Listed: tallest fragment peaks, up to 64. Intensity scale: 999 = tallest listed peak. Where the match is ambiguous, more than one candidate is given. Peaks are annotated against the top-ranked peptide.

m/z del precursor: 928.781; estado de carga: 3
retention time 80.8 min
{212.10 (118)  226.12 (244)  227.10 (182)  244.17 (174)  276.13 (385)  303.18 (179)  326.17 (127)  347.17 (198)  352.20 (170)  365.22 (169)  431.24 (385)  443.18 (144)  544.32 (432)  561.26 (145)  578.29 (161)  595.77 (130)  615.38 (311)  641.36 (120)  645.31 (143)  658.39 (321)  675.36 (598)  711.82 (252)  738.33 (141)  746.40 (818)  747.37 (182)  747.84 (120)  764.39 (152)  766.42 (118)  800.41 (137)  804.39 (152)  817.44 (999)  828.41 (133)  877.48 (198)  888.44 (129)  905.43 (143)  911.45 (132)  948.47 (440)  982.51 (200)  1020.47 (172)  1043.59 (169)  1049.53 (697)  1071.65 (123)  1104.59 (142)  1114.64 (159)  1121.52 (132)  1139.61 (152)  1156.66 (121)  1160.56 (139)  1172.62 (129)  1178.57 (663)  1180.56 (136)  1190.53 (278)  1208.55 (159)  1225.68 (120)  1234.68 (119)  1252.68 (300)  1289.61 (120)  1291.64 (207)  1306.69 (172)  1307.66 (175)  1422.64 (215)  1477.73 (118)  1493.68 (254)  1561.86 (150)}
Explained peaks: 817.44 [y7] | 746.40 [y6] | 1049.53 [y9] | 1178.57 [y10] | 675.36 [y5] | 948.47 [y8] | 544.32 [y4] | 431.24 [y3] | 1190.53 [b11-H2O] | 1493.68 [b14] | 711.82 [b13 2+] | 1422.64 [b13] | 1291.64 [y11] | 227.10 [int. PE] | 303.18 [y2] | 1020.47 [b9] | 352.20 [b3] | 578.29 [b5] | 1208.55 [b11] | 804.39 [b7] | 561.26 [b10 2+] | 443.18 [int. PETD] | 645.31 [b12-H2O 2+] | 905.43 [b8] | 738.33 [b14-H2O 2+] | 1160.56 [y10-H2O] | 800.41 [y7-NH3] | 1121.52 [b10] | 595.77 [b11-H2O 2+] | 1289.61 [b12-H2O] | 1477.73 [y13]
Suggested sequence: TIHPEPETDTSVDALETMAAMIQQR, 99%
Elemental formula: C116H190N32O43S2
Monoisotopic mass: 2783.3106 Da
Cleavages seen: 19 of 24
Species: Dreissena polymorpha
Observed mass: 2783.321 Da
Stretches of unproven order: T1-H3, P4-E5, P6-E7, Q24-R25
Looks chimeric with: VDYITVHTPLIPQTTNLINDAVFAK (3+), giving 365.22 [y3] | 764.39 [y7] | 877.48 [y8] | 1139.61 [b10] | 1306.69 [y12]

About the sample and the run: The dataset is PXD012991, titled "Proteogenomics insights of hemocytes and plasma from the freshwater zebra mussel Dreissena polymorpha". Origin (species): Dreissena polymorpha. Enzyme used for proteolysis: trypsin. Analysis was carried out on Q Exactive.